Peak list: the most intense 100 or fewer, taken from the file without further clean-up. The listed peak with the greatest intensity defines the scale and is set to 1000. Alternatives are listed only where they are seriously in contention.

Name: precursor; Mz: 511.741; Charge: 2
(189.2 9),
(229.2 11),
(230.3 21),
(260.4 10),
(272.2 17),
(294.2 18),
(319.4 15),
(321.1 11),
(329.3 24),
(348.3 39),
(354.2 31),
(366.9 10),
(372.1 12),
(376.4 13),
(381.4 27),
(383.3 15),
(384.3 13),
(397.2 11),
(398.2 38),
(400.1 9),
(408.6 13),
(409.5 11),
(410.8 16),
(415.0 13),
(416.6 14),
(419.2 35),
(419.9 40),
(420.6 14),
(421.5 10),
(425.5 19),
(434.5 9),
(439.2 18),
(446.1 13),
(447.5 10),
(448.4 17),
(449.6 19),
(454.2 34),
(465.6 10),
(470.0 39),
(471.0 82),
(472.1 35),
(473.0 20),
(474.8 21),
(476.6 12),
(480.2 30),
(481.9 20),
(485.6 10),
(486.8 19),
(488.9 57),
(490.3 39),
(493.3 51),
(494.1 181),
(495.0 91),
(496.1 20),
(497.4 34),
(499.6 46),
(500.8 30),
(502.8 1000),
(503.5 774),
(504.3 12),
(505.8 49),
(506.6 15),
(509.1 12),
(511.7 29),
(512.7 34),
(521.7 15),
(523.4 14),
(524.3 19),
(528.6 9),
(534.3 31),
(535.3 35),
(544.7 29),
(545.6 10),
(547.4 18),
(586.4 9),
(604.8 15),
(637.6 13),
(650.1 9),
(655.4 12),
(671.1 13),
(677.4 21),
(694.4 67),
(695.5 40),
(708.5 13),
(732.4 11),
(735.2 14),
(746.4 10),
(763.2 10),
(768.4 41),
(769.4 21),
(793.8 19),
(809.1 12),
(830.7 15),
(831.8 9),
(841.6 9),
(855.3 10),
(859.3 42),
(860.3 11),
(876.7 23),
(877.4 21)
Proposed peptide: QTVC[Carbamidomethyl]NC[Carbamidomethyl]LK
Probability correct: 0.95
Mods: carbamidomethylation on C4 and carbamidomethylation on C6; Elemental formula: C40H71N13O14S2; Theoretical neutral mass: 1021.4685 Da; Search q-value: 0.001; Order not shown by the fragments: Q1-K8
Labelled peaks: y7-NH3 = 877.4, b4-H2O = 471.0, b7-NH3 = 859.3, precursor-H2O++ = 502.8, precursor-NH3++ = 503.5, b7-NH3 M+1 = 860.3

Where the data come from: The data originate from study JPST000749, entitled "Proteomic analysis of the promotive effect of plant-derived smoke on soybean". Sample conditions: organism: Glycine max (soybean). Proteins were subjected to digestion with trypsin. MS/MS acquired on LTQ Orbitrap. Fragment m/z values are accurate only to about 0.5.